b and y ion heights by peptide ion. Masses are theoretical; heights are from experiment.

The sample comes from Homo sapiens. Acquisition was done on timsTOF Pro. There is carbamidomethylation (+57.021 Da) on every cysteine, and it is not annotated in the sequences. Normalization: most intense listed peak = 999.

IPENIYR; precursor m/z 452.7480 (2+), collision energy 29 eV
338.182:347 y2
451.266:270 y3
454.230:242 b4
565.309:999 y4
567.314:82 b5
694.352:622 y5
791.405:615 y6

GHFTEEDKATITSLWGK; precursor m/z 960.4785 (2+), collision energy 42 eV
342.156:999 b3
503.298:694 y4
590.330:546 y5
701.289:287 b6
804.461:527 y7
816.316:509 b7
905.509:213 y8
944.411:333 b8
976.546:370 y9

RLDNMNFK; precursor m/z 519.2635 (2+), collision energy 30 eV
294.181:633 y2
385.219:500 b3
499.262:519 b4
630.303:779 b5
653.308:173 y5
744.346:999 b6
768.334:606 y6
891.414:673 b7

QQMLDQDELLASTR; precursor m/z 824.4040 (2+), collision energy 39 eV
276.167:656 y2
388.165:754 b3
434.236:881 y4
501.249:627 b4
547.320:999 y5
660.404:881 y6

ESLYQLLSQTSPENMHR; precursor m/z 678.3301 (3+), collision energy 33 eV
392.182:793 y6++
435.698:896 y7++
443.218:474 y3
493.229:494 b4
557.261:376 y4
593.767:824 y10++
621.288:376 b5
650.309:844 y11++
686.304:360 y5
706.851:608 y12++
734.372:438 b6
770.880:510 y13++
783.357:999 y6
847.456:381 b7
852.412:381 y14++
870.389:227 y7
971.436:556 y8
1099.495:443 y9
1186.527:237 y10